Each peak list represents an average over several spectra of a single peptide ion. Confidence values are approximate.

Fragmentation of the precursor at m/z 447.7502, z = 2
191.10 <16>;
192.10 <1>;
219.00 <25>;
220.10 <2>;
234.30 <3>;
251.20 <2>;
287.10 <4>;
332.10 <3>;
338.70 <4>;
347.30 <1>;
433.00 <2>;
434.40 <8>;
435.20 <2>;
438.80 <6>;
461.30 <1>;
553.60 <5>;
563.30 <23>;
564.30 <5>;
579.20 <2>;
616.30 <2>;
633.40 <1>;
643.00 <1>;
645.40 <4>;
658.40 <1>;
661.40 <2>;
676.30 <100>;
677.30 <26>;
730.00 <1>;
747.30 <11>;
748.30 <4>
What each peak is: {"234.30": "y2", "434.40": "y4", "563.30": "y5", "676.30": "y6", "338.70": "y6^2", "747.30": "y7", "219.00": "b2", "332.10": "b3", "661.40": "b6", "191.10": "a2", "438.80": "prec-18^2", "435.20": "y4 isotope", "564.30": "y5 isotope", "677.30": "y6 isotope"}
Candidate: FALESISK
Estimated confidence: near certain, 99%
Calculated monoisotopic mass: 893.4858 Da; Protein: Glutaminase 1 (glsA1, P77454)

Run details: The sample was prepared from Escherichia coli. MS2 fragmentation method: CID. Expect fragment mass errors of up to 0.5 m/z.